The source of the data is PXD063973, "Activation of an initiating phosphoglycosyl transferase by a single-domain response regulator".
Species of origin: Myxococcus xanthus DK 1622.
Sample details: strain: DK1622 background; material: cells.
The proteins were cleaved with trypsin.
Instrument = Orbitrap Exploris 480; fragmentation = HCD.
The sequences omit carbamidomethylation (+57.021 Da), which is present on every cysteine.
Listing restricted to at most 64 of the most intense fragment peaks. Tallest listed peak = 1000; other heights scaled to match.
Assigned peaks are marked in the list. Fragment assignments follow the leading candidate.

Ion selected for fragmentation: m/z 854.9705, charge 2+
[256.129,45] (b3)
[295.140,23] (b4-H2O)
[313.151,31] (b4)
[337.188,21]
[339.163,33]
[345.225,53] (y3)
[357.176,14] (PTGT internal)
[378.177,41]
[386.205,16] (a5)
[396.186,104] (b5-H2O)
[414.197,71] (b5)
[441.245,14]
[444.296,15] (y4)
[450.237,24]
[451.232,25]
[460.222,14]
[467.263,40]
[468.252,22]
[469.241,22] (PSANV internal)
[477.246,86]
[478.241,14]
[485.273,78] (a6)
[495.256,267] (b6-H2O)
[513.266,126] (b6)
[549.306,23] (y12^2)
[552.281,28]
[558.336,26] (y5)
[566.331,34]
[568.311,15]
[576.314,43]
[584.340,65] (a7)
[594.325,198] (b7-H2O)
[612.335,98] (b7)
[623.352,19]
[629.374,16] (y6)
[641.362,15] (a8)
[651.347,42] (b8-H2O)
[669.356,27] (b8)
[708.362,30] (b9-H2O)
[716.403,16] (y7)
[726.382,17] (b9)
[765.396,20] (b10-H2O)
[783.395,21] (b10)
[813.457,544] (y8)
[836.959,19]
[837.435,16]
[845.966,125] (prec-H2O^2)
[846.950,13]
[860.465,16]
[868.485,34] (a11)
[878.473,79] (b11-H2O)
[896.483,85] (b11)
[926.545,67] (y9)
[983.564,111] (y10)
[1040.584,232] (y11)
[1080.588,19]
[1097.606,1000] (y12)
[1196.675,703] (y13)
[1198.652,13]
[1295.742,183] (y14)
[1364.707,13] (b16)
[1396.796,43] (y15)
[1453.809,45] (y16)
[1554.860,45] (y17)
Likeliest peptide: GPTGTVVGGGLPSANVGLR
Certainty: 0.99
PTMs: none; Molecular formula: C73H125N23O24; Calculated mass: 1707.9268 Da; Precursor error: -0.2 ppm; Intensity explained: 89%; Cleavages seen: 15 of 18; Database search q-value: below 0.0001; Protein match: Isocitrate dehydrogenase, NAD-dependent (MXAN_6337, Q1CYR1); Location: 70-88; Observed mass: 1707.926 Da